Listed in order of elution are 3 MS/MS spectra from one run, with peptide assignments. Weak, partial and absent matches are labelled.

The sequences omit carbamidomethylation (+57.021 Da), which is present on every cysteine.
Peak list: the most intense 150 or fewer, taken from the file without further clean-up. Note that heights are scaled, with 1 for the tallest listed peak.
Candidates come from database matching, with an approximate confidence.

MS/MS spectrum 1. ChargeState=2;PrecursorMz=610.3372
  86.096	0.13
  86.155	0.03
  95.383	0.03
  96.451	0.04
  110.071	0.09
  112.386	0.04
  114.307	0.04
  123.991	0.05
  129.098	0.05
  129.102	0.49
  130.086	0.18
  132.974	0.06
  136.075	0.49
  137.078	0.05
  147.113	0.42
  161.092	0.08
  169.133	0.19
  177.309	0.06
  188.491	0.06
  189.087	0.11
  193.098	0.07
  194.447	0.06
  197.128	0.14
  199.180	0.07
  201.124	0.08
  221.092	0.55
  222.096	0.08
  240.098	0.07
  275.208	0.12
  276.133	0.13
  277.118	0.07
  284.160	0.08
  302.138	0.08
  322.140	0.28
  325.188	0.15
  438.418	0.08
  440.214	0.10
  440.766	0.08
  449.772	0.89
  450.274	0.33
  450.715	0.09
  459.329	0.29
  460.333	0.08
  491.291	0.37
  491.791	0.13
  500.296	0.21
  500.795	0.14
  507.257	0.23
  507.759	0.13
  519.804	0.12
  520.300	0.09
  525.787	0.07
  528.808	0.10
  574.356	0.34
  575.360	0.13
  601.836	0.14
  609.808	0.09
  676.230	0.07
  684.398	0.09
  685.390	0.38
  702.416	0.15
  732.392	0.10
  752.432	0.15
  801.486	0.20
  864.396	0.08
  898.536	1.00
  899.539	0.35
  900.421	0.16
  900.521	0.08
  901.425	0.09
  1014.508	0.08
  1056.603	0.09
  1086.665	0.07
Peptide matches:
- YGTPVQN[Deamidated]ALKK [99%]
Molecular formula: C55H90N14O17 | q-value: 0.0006
Marked peaks: y1+ at 147.113, y2+ at 275.208, y4+ at 459.329, y5+ at 574.356, y6+ at 702.416, y7+ at 801.486, y8+ at 898.536, y8++ at 449.772, y9++ at 500.296, y10+ at 1056.603, y10++ at 528.808, b2+ at 221.092, b3+ at 322.140, y1-H2O+ at 129.102, y1-NH3+ at 130.086, y6-NH3+ at 685.390, y9-H2O++ at 491.291, y10-H2O++ at 519.804, a2+ at 193.098, internal-PV-CO at 169.133, internal-PV at 197.128, internal-PVQ at 325.188, internal-PVQN[Deamidated] at 440.214, imm. L/I at 86.096, imm. Y at 136.075, imm. Y isotope at 137.078, b2+ isotope at 222.096, y8++ isotope at 450.274, y4+ isotope at 460.333, y9-H2O++ isotope at 491.791, y9++ isotope at 500.795, y5+ isotope at 575.360, y8+ isotope at 899.539

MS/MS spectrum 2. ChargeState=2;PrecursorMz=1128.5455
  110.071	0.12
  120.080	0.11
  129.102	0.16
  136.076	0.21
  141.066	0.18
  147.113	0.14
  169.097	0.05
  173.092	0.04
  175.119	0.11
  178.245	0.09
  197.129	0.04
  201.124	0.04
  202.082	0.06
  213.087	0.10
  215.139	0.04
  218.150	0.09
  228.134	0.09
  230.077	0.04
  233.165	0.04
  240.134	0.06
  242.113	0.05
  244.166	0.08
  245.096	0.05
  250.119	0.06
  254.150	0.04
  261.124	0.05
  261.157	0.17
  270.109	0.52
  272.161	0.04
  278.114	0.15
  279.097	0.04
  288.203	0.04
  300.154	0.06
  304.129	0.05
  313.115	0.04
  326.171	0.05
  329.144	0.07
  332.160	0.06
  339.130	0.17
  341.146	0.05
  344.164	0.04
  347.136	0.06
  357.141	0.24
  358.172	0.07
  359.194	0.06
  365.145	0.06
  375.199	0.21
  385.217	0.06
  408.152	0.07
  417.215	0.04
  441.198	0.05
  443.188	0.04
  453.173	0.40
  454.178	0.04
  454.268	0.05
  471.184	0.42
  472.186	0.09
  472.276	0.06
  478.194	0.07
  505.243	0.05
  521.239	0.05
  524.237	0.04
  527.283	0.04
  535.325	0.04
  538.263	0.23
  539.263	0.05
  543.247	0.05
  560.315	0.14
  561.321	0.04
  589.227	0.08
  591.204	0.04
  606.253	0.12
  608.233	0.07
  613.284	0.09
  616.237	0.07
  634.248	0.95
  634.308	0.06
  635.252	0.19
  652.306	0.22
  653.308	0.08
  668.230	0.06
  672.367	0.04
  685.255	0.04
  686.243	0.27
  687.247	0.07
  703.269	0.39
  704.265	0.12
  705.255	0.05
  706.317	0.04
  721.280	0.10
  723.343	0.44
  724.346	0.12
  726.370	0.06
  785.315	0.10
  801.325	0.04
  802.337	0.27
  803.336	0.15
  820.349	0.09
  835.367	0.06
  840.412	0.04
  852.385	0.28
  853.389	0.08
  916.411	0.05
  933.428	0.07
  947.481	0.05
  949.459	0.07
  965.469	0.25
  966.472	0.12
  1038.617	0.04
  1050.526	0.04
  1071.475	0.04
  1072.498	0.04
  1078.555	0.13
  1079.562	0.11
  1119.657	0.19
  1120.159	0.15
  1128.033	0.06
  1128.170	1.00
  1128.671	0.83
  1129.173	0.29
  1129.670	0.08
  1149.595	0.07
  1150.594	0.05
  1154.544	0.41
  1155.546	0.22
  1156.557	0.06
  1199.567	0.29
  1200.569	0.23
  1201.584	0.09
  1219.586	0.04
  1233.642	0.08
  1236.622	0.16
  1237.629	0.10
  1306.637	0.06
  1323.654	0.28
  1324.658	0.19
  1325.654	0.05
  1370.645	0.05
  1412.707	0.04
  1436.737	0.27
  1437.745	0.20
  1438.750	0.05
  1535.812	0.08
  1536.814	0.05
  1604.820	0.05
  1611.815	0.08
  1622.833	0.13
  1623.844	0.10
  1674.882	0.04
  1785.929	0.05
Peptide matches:
- [Delta:H(2)C(2)]-GGESNYSVLSSALLEANYNNK [90%]
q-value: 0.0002
Marked peaks: y1+ at 147.113, y2+ at 261.157, y3+ at 375.199, y4+ at 538.263, y5+ at 652.306, y6+ at 723.343, y7+ at 852.385, y8+ at 965.469, y9+ at 1078.555, y10+ at 1149.595, y11+ at 1236.622, y12+ at 1323.654, y13+ at 1436.737, y14+ at 1535.812, y15+ at 1622.833, b2+ at 141.066, b3+ at 270.109, b4+ at 357.141, b5+ at 471.184, b6+ at 634.248, b7+ at 721.280, b8+ at 820.349, b9+ at 933.428, y1-H2O+ at 129.102, y3-NH3+ at 358.172, y4-NH3+ at 521.239, y6-NH3+ at 706.317, y11-NH3+ at 1219.586, y12-NH3+ at 1306.637, y15-H2O+ at 1604.820, b4-H2O+ at 339.130, b5-H2O+ at 453.173, b6-H2O+ at 616.237, b7-H2O+ at 703.269, b8-H2O+ at 802.337, b9-NH3+ at 916.411, a3+ at 242.113, a4+ at 329.144, a5+ at 443.188, a6+ at 606.253, internal-LS at 201.124, internal-SN at 202.082, internal-NY-CO at 250.119, internal-SAL-H2O at 254.150, internal-SAL at 272.161, internal-NY at 278.114, internal-SNY-H2O at 347.136, internal-LSSA at 359.194, internal-SNY at 365.145, internal-EANY at 478.194, imm. Y at 136.076, b5-H2O+ isotope at 454.178, b5+ isotope at 472.186, y4+ isotope at 539.263, b6+ isotope at 635.252, y5+ isotope at 653.308, y6+ isotope at 724.346, b8-H2O+ isotope at 803.336, y7+ isotope at 853.389, y8+ isotope at 966.472, y9+ isotope at 1079.562, y10+ isotope at 1150.594, y11+ isotope at 1237.629, y12+ isotope at 1324.658, y12+ 2nd isotope at 1325.654, y13+ isotope at 1437.745, y13+ 2nd isotope at 1438.750, y14+ isotope at 1536.814, y15+ isotope at 1623.844

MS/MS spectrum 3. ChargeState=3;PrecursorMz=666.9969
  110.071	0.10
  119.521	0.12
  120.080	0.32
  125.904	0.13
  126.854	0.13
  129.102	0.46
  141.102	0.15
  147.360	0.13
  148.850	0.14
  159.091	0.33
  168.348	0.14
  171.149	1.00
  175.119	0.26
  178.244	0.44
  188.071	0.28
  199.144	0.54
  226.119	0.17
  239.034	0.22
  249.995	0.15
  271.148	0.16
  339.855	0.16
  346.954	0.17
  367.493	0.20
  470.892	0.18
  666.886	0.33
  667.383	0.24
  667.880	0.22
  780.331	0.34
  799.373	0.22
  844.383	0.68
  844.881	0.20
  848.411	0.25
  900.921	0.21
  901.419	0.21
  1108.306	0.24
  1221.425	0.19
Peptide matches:
- VVIKDEEDIDQILFVW plus a calcium ion in place of two protons (+37.947 Da), site not determined [40%]
- none of these [60%]
Marked peaks: y13++ at 844.383, y14++ at 900.921, b2+ at 199.144, b14++ at 848.411, a2+ at 171.149, imm. F at 120.080, imm. W at 159.091, y13++ isotope at 844.881, y14++ isotope at 901.419

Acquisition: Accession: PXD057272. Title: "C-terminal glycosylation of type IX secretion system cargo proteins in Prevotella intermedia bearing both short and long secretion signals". In terms of species, the sample is from Prevotella intermedia ATCC 25611 = DSM 20706. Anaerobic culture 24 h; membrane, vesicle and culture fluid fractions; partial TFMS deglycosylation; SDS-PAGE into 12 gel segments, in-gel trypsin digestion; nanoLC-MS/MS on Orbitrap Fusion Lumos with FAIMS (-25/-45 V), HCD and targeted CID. Conditions of this sample: strain: ATCC 25611; medium: brain-heart infusion and tryptic soy broth with hemin, vitamin K and cysteine; time: 24 h growth. The peptides result from digestion with trypsin. These spectra were measured on Orbitrap Fusion Lumos.